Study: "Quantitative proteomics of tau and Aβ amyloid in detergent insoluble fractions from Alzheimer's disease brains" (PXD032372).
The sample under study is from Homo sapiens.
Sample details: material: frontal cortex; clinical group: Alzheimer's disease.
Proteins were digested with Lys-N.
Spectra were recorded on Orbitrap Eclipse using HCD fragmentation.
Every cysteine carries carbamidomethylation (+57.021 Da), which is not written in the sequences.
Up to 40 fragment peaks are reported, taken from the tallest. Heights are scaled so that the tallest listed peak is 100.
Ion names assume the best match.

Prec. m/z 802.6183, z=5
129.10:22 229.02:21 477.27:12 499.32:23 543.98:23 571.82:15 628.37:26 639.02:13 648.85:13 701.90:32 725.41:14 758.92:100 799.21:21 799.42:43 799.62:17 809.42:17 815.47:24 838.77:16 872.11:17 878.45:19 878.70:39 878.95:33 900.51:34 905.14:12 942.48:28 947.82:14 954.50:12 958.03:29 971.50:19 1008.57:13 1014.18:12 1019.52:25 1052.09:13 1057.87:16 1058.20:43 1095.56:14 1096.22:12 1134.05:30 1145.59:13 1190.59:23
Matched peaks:
571.82 y9(2+)
628.37 y10(2+)
701.90 y11(2+)
758.92 y12(2+)
815.47 y13(2+)
543.98 y13(3+)
900.51 y15(2+)
958.03 y16(2+)
639.02 y16(3+)
1008.57 y17(2+)
809.42 y21(3+)
872.11 y23(3+)
905.14 y24(3+)
947.82 y25(3+)
971.50 y26(3+)
1019.52 y28(3+)
1057.87 y29(3+)
1095.56 y30(3+)
129.10 b2(2+)
499.32 b4
725.41 b6
477.27 b8(2+)
648.85 b12(2+)
1134.05 b22(2+)
1190.59 b23(2+)
799.21 precursor-17(5+)
1058.20 y29(3+) iso1
Putative peptide: KKIEPELDGSAQVTSHDASTN[Deamidated]GLINFIKQQREARVQ - 95%
Theoretical neutral mass: 4008.0665 Da
From protein: Glucose-6-phosphate isomerase (GPI, P06744)
Position in protein: 523-558
Taxon: Homo sapiens
Observed mass: 4008.055 Da